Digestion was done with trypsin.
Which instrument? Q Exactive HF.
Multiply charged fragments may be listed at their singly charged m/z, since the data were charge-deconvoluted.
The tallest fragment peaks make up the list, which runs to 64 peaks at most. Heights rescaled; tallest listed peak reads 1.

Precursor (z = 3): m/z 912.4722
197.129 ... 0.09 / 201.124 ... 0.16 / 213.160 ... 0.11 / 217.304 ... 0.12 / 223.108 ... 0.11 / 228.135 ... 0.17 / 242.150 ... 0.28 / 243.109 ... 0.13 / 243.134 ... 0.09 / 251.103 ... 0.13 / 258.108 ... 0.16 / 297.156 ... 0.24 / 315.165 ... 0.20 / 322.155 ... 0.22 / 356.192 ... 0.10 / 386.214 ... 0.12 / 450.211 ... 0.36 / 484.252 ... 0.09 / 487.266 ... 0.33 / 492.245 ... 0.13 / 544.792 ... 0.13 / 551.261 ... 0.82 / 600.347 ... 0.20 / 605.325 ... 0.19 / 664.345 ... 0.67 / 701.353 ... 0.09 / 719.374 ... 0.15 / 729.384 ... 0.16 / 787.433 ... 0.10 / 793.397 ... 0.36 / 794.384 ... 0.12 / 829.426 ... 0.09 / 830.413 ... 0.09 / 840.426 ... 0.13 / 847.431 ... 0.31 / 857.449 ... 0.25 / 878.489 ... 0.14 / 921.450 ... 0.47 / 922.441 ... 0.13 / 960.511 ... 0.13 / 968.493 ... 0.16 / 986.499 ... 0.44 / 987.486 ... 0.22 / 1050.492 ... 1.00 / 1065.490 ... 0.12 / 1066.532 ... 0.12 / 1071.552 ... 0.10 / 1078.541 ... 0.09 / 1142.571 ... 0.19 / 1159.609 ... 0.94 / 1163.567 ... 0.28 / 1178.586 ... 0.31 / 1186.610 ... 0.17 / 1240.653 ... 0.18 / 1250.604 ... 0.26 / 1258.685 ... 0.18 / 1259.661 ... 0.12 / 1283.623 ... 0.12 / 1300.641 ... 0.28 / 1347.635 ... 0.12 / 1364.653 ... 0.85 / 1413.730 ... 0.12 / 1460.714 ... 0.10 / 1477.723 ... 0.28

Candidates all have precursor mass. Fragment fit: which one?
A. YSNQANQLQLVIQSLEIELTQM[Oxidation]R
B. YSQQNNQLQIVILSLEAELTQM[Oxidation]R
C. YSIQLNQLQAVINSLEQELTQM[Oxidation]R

Answer: C (YSIQLNQLQAVINSLEQELTQM[Oxidation]R). b and y ions matched in the spectrum: 7 for A, 6 for B and 20 for C.

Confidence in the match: very strong, 99%
What each peak is:
- y2, 322.155
- y3, 450.211
- y4, 551.261
- y5, 664.345
- y6, 793.397
- y7, 921.450
- y8, 1050.492
- y9, 1163.567
- y10, 1250.604
- y11, 1364.653
- y12, 1477.723
- y20²⁺, 1186.610
- b2, 251.103
- b4, 492.245
- b5, 605.325
- b6, 719.374
- b7, 847.431
- b8, 960.511
- b10, 1159.609
- b11, 1258.685
- y3-CH4SO, 386.214
- y4-CH4SO, 487.266
- y5-CH4SO, 600.347
- y7-CH4SO, 857.449
- y11-CH4SO, 1300.641
- y11-NH3, 1347.635
- y12-CH4SO, 1413.730
- y12-NH3, 1460.714
- b6-H2O, 701.353
- b7-H2O, 829.426
- b7-NH3, 830.413
- b9-NH3, 1071.552
- b10-NH3, 1142.571
- b11-H2O, 1240.653
- a2, 223.108
- SI internal, 201.124
- VI internal, 213.160
- LN internal, 228.135
- IQ internal, 242.150
- NQ internal, 243.109
- LE internal, 243.134
- EQ internal, 258.108
- INS-H2O internal, 297.156
- INS internal, 315.165
- QLN internal, 356.192
- QLNQ internal, 484.252